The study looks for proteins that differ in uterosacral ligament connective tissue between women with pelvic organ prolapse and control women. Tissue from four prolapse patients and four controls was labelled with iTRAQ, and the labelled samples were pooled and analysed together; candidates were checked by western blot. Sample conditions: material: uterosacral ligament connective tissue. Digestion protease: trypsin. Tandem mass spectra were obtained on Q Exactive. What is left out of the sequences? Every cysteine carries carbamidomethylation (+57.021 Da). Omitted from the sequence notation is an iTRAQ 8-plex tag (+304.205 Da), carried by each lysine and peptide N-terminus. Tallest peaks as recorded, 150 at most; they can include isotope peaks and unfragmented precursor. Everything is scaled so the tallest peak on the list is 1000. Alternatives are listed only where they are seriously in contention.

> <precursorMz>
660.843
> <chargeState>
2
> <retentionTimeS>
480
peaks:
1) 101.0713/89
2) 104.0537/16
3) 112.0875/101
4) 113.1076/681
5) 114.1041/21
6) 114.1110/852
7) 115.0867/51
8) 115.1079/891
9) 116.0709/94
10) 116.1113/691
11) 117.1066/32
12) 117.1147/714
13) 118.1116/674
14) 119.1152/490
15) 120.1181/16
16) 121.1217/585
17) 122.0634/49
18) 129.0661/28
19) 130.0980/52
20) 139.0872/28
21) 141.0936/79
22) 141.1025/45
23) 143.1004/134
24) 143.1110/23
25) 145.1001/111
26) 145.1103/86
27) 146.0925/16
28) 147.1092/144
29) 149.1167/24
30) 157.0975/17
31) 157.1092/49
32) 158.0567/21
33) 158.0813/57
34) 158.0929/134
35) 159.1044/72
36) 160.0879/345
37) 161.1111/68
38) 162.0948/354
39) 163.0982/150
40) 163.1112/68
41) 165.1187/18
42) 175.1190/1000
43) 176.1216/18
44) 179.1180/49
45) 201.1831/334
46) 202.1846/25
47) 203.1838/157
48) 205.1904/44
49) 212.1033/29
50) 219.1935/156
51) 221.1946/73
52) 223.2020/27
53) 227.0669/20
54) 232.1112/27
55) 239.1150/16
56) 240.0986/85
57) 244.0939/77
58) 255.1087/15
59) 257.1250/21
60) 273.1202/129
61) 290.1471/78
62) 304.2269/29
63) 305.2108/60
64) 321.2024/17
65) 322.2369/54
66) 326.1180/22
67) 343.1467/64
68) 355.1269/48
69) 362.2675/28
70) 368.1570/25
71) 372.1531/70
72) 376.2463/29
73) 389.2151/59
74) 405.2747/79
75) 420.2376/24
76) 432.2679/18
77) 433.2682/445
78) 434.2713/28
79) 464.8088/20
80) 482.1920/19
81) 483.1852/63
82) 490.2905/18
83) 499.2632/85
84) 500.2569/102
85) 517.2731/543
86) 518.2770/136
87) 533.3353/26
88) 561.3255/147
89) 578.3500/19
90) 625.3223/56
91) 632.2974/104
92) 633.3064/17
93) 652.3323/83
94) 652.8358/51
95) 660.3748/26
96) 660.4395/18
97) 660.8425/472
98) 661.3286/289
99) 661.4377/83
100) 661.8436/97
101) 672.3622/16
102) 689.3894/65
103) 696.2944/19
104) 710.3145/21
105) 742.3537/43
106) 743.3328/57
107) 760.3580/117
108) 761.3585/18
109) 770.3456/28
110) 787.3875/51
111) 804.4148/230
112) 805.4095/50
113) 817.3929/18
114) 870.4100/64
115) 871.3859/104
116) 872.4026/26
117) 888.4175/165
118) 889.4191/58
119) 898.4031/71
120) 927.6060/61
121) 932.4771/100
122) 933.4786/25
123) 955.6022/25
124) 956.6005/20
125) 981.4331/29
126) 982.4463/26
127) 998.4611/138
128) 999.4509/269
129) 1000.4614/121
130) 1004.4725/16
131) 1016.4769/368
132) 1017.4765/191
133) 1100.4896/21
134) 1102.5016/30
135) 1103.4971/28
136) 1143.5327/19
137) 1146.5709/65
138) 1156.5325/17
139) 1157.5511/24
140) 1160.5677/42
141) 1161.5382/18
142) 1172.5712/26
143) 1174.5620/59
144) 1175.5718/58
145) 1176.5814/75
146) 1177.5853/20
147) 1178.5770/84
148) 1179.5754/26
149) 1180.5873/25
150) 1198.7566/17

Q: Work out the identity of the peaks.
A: 175.1190 -> y1, 290.1471 -> y2, 389.2151 -> y3, 517.2731 -> y4, 632.2974 -> y5, 760.3580 -> y6, 888.4175 -> y7, 433.2682 -> b1, 561.3255 -> b2, 689.3894 -> b3, 804.4148 -> b4, 932.4771 -> b5, 1146.5709 -> b7, 157.1092 -> y1-H2O, 158.0929 -> y1-NH3, 273.1202 -> y2-NH3, 499.2632 -> y4-H2O, 742.3537 -> y6-H2O, 743.3328 -> y6-NH3, 870.4100 -> y7-H2O, 871.3859 -> y7-NH3, 672.3622 -> b3-NH3, 787.3875 -> b4-NH3, 405.2747 -> a1, 533.3353 -> a2, 652.3323 -> precursor-NH3^2, 660.8425 -> precursor^2, 244.0939 -> int(QD), 257.1250 -> int(QQ), 372.1531 -> int(QQD), 101.0713 -> imm. Q, 112.0875 -> imm. R-NH3, 305.2108 -> cleaved tag, 113.1076 -> reporter ion, 114.1041 -> reporter ion, 114.1110 -> reporter ion, 115.1079 -> reporter ion, 116.1113 -> reporter ion, 117.1066 -> reporter ion, 117.1147 -> reporter ion, 118.1116 -> reporter ion, 119.1152 -> reporter ion, 120.1181 -> reporter ion, 121.1217 -> reporter ion, 176.1216 -> y1 M+1, 434.2713 -> b1 M+1, 518.2770 -> y4 M+1, 633.3064 -> y5 M+1, 652.8358 -> precursor-NH3^2 M+1, 761.3585 -> y6 M+1, 889.4191 -> y7 M+1, 933.4786 -> b5 M+1

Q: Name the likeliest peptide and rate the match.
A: QQQDQVDR 99%

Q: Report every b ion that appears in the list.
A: b1, b2, b3, b4, b5 and b7.

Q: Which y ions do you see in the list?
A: y1, y2, y3, y4, y5, y6 and y7.

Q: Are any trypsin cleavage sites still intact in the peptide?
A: No missed cleavages.